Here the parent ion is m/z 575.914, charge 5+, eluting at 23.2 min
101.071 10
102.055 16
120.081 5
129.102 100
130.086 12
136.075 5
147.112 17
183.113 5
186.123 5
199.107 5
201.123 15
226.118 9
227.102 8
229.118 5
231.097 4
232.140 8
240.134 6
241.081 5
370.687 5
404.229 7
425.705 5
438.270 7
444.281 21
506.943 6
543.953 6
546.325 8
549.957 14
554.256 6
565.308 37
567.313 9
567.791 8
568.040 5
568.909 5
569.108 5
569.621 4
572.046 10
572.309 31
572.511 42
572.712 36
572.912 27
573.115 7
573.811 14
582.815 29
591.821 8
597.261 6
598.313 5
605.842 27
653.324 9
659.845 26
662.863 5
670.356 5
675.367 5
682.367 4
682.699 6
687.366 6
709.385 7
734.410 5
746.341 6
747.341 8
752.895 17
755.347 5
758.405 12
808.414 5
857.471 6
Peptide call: EVKVEPEKKDPEKEPQKVANEPSLK (strong, 90%)
Modified residues: none
Calculated mass: 2874.5339 Da
Cleavages seen: 9 of 24
Assigned peaks:
101.071 10 imm. Q
102.055 16 a1
120.081 5 ?
129.102 100 y1-H2O
130.086 12 y1-NH3
136.075 5 ?
147.112 17 y1
183.113 5 ?
186.123 5 ?
199.107 5 EP-CO internal
201.123 15 a2
226.118 9 PQ internal
227.102 8 EP internal
229.118 5 b2
231.097 4 ?
232.140 8 ?
240.134 6 ?
241.081 5 ?
370.687 5 ?
404.229 7 y11+++
425.705 5 ?
438.270 7 b4-H2O
444.281 21 y4
506.943 6 ?
543.953 6 ?
546.325 8 ?
549.957 14 ?
554.256 6 ?
565.308 37 y15+++
567.313 9 b5-H2O
567.791 8 ?
568.040 5 ?
568.909 5 ?
569.108 5 ?
569.621 4 ?
572.046 10 ?
572.309 31 prec-H2O^5
572.511 42 prec-NH3^5
572.712 36 prec-NH3^5 M+1
572.912 27 prec-NH3^5 M+2
573.115 7 prec-NH3^5 M+3
573.811 14 ?
582.815 29 b10-H2O++
591.821 8 b10++
597.261 6 ?
598.313 5 ?
605.842 27 y11++
653.324 9 ?
659.845 26 ?
662.863 5 ?
670.356 5 ?
675.367 5 ?
682.367 4 ?
682.699 6 ?
687.366 6 y6
709.385 7 ?
734.410 5 y13++
746.341 6 ?
747.341 8 ?
752.895 17 ?
755.347 5 ?
758.405 12 y7
808.414 5 ?
857.471 6 y8

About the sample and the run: The sample was prepared from Homo sapiens. Digestion protease: trypsin. The technique used to fragment the peptides was HCD.